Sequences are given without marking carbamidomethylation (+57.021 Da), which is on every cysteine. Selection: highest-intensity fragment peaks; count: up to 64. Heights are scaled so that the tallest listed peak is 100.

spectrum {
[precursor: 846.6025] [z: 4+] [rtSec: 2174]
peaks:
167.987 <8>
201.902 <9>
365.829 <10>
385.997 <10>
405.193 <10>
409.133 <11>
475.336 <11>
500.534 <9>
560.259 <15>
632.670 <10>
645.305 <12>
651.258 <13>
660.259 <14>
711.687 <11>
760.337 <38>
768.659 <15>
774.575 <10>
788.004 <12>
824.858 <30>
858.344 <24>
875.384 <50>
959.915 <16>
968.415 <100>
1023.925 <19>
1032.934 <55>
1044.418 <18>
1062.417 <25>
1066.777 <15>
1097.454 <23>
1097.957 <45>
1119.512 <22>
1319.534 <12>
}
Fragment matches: y3 = 405.193, y10 = 1119.512, y10 2+ = 560.259, y14 2+ = 760.337, y15 2+ = 824.858, y16 2+ = 875.384, y18 2+ = 968.415, y19 2+ = 1032.934, y20 2+ = 1097.454, b10 = 1062.417, b12 2+ = 660.259, y19-H2O 2+ = 1023.925, b8-H2O = 858.344, b12-H2O 2+ = 651.258, y20 2+ iso1 = 1097.957
Rank 1: EGSSEKEEGEQEEGETEAEAEGEEAEAKEEK
Conf.: 90%
Molecular formula: C133H207N35O68
Monoisotopic mass: 3382.3816 Da
Precursor error: -0.2 ppm
Intensity explained: 71%
Bond coverage: 9 of 30
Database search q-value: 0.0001
Source protein: Neurofilament medium polypeptide (NEFM, P07197)
Protein positions: 556-586

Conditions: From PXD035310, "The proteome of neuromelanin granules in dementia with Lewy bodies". Organism: Homo sapiens. Exploratory study of the proteome of neuromelanin granules and the surrounding substantia nigra tissue, isolated by laser microdissection from post-mortem brains of dementia with Lewy bodies cases and healthy controls. Global label-free data-dependent proteomics was validated by targeted parallel reaction monitoring. Proteins were subjected to digestion with trypsin. Precursors were fragmented using HCD; instrument: Orbitrap Fusion Lumos.